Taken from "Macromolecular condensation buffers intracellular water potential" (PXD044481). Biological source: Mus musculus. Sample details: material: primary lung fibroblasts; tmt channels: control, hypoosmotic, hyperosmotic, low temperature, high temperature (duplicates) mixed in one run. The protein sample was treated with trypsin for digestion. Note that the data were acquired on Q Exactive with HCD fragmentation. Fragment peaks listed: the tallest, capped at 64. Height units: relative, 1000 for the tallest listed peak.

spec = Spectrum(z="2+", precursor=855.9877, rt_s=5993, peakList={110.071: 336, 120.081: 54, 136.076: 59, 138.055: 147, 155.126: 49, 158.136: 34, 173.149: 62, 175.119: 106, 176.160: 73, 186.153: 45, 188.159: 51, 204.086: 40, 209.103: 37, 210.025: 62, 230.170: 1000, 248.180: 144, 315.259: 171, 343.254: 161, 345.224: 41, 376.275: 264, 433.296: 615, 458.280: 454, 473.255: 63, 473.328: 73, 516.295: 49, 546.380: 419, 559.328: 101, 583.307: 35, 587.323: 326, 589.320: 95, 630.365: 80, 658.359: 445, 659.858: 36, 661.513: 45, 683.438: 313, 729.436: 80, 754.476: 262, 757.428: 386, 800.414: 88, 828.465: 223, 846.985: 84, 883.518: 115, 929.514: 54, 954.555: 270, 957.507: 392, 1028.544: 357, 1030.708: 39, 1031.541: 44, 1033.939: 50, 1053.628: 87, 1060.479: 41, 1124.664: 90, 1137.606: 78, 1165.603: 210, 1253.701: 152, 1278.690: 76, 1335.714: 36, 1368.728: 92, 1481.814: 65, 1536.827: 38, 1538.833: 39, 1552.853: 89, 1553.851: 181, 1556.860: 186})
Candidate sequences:
#1 [+229.1629]-LDEAVAEAHLGK[+229.1629]	highly likely, 90%
Molecular formula: C70[13C]8H129N17[15N]2O23; Explained intensity: 78%; Bonds covered: 11 of 11; Observed mass: 1709.961 Da; Order not fixed by the main ion series: none
Fragment matches: {"imm H": 110.071, "internal AH": 209.103, "whole tag": 230.170, "a1": 315.259, "b1": 343.254, "y1": 376.275, "y2": 433.296, "b2": 458.280, "y3": 546.380, "a3": 559.328, "b9^2": 583.307, "b3": 587.323, "a4": 630.365, "b4": 658.359, "y4": 683.438, "a5": 729.436, "y5": 754.476, "b5": 757.428, "b6": 828.465, "parent-H2O^2": 846.985, "y6": 883.518, "a7": 929.514, "y7": 954.555, "b7": 957.507, "b8": 1028.544, "y8": 1053.628, "y9": 1124.664, "a9": 1137.606, "b9": 1165.603, "y10": 1253.701, "b10": 1278.690, "b11": 1335.714, "y11": 1368.728}